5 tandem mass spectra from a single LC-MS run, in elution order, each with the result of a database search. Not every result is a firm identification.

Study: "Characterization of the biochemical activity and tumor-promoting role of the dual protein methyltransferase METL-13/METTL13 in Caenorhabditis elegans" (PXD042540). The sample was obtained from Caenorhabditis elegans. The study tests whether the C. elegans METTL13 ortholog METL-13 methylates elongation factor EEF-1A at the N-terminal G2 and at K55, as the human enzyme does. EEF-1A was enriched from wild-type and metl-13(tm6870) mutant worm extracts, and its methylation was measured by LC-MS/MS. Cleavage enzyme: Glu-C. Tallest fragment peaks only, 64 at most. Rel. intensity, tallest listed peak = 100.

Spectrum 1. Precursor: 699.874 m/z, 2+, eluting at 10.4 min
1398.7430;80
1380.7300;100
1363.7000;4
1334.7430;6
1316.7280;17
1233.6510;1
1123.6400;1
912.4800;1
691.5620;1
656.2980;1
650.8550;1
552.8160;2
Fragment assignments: b9-H2O^2+ (552.8160); y5 (656.2980); y7 (912.4800); p (1398.7430)
Peptide call: (+42.01)-LM(+15.99)ALKKNHKEE
Estimated confidence: 35%
Also possible: something unlisted (65%)

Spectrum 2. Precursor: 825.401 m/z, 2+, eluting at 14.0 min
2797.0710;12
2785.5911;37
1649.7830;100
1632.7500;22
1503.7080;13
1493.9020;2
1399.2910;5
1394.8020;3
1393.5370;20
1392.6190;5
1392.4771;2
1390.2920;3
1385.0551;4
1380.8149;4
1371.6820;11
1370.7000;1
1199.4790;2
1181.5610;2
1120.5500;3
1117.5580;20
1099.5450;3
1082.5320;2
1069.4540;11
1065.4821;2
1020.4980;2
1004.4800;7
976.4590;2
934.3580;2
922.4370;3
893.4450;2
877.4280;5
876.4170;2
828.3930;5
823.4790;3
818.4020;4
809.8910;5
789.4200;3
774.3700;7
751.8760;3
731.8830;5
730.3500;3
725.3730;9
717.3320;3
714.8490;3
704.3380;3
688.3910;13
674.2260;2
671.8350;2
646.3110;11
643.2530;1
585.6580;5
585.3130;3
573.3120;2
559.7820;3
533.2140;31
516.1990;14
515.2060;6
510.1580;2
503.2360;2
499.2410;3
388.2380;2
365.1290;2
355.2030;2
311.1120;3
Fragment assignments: y5-H2O (515.2060); y5-NH3 (516.1990); y5 (533.2140); y6 (646.3110); b14^2+ (751.8760); y7 (774.3700); b8 (876.4170); b9 (1004.4800); y10 (1065.4821); b10-H2O (1099.5450); b10 (1117.5580); y14-NH3 (1503.7080); p (1649.7830)
Peptide call: EAQQKGSFQLPSSNE
Estimated confidence: 90%
Explained intensity: 46%
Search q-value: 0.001
Residues whose order the peaks leave open: E1-K5, G6-F8, P11-N14

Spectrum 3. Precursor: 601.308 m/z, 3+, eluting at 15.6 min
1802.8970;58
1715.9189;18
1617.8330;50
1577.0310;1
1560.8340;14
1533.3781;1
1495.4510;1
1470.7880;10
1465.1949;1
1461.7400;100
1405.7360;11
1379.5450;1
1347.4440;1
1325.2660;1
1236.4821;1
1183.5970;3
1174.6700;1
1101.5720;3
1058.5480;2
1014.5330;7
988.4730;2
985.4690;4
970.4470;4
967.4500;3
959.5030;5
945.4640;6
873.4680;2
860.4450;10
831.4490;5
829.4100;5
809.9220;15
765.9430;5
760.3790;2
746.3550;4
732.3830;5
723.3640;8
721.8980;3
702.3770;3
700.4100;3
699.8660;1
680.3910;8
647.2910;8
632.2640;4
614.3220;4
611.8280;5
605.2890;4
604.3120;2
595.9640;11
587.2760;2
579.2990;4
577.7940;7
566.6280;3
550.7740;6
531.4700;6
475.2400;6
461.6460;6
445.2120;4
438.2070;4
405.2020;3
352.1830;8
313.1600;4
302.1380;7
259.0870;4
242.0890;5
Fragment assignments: none made
Peptide call: not identified

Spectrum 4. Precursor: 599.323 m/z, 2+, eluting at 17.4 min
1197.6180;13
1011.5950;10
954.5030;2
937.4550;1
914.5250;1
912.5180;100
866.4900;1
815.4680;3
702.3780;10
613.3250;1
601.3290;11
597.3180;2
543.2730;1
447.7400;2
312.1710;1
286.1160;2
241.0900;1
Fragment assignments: b6 (597.3180); y5 (601.3290); y6 (702.3780); y8 (912.5180)
Peptide call: GDILPTPKVEE
Estimated confidence: 50%
Also possible: GDPLITVDGTPI (10%); something unlisted (40%)
Another sequence also explains some of the peaks.

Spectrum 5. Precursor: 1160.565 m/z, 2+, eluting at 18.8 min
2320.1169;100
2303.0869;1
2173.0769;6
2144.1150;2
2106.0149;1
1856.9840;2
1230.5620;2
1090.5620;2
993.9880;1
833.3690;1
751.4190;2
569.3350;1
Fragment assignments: b7-H2O (751.4190); b19^2+ (993.9880); b10 (1090.5620); y11 (1230.5620); b20 (2173.0769); p (2320.1169)
Peptide call: VNQNITVTGYPGDKPVATMWE
Estimated confidence: 60%
Also possible: something unlisted (40%)